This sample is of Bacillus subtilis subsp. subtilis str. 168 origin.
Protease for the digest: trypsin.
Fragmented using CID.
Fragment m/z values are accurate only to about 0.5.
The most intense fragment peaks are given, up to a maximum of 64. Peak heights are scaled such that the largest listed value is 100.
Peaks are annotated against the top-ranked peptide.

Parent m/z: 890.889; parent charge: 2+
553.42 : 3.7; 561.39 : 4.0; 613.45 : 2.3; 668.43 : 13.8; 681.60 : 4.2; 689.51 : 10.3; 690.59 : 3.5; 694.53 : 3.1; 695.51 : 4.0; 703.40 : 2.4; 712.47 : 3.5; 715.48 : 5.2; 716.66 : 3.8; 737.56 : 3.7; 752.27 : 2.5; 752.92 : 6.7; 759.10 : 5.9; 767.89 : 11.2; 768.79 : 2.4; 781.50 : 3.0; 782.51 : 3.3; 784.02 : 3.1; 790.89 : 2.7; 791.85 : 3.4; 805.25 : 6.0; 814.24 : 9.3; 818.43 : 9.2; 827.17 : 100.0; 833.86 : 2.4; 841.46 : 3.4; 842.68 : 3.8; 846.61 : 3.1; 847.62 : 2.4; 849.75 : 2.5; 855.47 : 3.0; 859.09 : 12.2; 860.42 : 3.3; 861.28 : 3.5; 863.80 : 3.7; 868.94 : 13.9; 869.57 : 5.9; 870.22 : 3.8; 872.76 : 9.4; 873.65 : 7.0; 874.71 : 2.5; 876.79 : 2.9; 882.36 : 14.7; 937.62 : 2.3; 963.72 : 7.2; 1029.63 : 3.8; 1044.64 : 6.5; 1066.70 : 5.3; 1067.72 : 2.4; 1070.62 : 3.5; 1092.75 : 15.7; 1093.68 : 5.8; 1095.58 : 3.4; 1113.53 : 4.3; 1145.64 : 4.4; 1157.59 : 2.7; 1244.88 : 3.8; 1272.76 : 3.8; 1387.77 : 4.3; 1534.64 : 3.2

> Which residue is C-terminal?
It is lysine (K).

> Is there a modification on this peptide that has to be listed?
Yes, oxidation on M7.

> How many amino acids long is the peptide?
14 residues in total.

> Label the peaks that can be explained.
668.43 is y5+ | 767.89 is y12++ | 1113.53 is b9+ | 1387.77 is y11+ | 1029.63 is y8+ | 553.42 is y4+ | 1095.58 is b9-H2O+ | 1534.64 is y12+ | 781.50 is y6+ | 1157.59 is y9+ | 752.27 is b6+

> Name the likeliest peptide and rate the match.
VFFDDQM[+15.9949]TIDYNEK
Posterior probability: 0.99

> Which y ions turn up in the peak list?
y4, y5, y6, y8, y9, y11 and y12.

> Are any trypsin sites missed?
The peptide contains none.

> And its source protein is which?
Uncharacterized protein YqkB (yqkB, P54565), residues 72 to 85.